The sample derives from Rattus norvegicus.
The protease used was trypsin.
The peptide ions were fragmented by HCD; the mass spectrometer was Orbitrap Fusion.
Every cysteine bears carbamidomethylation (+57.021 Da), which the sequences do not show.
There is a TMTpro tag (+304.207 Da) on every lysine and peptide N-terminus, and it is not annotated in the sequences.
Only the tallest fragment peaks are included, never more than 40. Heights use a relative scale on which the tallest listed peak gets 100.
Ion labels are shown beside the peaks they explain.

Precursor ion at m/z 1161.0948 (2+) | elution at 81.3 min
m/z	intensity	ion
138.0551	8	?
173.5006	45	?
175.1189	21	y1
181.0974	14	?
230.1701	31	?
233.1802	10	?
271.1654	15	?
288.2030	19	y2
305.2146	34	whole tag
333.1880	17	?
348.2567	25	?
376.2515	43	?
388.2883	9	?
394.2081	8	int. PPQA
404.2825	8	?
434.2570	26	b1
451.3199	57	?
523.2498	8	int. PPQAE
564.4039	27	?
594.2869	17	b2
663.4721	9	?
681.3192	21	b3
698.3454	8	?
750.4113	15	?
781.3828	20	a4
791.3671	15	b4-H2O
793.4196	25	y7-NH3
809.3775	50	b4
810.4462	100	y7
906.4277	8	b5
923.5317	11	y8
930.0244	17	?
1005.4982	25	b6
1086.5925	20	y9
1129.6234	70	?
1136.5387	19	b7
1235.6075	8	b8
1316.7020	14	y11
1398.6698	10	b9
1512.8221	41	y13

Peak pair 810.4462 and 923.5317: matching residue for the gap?
That is a gap of 113.0855, so it matches leucine or isoleucine (L/I) (residue mass 113.0841).

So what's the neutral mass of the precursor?
2320.175 Da; that is (m/z − 1.00728) times 2.

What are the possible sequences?
ECSQPVMVYIPPQAELR - 99%

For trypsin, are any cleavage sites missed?
The peptide contains none.

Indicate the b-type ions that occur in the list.
b1, b2, b3, b4, b5, b6, b7, b8 and b9.

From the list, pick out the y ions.
y1, y2, y7, y8, y9, y11 and y13.